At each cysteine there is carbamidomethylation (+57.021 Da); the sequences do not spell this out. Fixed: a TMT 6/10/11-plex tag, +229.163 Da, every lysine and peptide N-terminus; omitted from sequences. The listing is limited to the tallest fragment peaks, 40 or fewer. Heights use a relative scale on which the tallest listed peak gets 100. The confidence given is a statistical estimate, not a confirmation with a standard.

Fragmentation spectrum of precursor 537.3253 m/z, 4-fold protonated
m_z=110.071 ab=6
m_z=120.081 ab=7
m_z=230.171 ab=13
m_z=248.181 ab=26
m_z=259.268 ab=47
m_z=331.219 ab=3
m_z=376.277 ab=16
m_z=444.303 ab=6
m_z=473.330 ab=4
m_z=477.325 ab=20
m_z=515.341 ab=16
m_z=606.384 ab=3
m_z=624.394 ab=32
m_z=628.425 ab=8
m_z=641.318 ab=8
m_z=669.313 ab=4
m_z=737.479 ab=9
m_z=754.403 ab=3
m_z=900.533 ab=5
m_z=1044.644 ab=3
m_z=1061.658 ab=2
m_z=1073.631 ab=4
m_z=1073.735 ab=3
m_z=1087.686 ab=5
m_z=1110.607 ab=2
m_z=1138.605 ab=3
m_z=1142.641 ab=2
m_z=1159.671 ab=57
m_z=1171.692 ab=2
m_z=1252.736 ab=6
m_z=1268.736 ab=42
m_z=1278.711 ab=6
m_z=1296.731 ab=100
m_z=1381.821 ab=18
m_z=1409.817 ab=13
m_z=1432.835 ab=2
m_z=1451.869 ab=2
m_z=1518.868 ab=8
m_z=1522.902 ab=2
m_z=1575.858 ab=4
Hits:
1. TLALPYRDHIIFTK (secure, 99%)
Chemical formula: C96[13C]8H166N22[15N]2O24; Matched intensity: 75%
Identified fragments:
376.277  y1
477.325  y2
624.394  y3
737.479  y4
1518.868  y10
331.219  b1
444.303  b2
515.341  b3
628.425  b4
1044.644  b7
1159.671  b8
1296.731  b9
1409.817  b10
1522.902  b11
606.384  y3-H2O
1142.641  b8-NH3
1278.711  b9-H2O
1268.736  a9
1381.821  a10
669.313  internal-PYRDH
110.071  imm. H
120.081  imm. F
230.171  intact tag

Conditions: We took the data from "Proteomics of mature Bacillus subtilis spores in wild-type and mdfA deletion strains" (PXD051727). The sample derives from Bacillus subtilis PY79. The sample: strain: PY79; material: mature spores; extract: high pH reversed-phase peptide fraction; fraction: 8. Cleaved with trypsin. Note that the instrument was Orbitrap Fusion.